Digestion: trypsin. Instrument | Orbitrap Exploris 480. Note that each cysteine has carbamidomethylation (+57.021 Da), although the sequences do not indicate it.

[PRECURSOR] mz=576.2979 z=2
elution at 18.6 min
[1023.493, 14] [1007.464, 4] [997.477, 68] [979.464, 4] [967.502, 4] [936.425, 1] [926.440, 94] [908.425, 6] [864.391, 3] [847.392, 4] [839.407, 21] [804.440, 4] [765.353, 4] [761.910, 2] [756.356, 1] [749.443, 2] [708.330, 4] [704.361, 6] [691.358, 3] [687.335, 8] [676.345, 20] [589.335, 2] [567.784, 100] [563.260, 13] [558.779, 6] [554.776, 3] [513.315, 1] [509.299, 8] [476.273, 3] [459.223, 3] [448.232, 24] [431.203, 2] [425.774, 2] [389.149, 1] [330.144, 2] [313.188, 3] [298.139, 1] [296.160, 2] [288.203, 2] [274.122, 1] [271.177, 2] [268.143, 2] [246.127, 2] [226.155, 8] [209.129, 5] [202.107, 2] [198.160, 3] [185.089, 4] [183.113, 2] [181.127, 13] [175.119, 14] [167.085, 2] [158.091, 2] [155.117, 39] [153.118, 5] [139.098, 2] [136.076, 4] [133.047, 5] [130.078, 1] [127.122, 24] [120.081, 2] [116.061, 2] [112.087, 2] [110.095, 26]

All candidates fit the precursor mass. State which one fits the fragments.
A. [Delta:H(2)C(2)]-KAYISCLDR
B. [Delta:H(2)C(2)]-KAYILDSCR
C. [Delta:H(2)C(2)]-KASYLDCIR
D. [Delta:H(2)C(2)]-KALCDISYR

[Delta:H(2)C(2)]-KASYLDCIR, choice C.

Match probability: 90%
Peak labels: Imm-R-NH3 at 112.087, a1 at 127.122, Imm-Y at 136.076, b1 at 155.117, y1-NH3 at 158.091, y1 at 175.119, a2 at 198.160, b2-NH3 at 209.129, b2 at 226.155, internal CI-CO at 246.127, y2-NH3 at 271.177, internal CI at 274.122, y2 at 288.203, b3-NH3 at 296.160, b3 at 313.188, internal LDC at 389.149, y3-NH3 at 431.203, y3 at 448.232, b4-NH3 at 459.223, y4 at 563.260, precursor-NH3++ at 567.784, b5 at 589.335, y5 at 676.345, b6-NH3 at 687.335, b6 at 704.361, y6 at 839.407, b7 at 864.391, y7-H2O at 908.425, y7 at 926.440, y8-H2O at 979.464, y8 at 997.477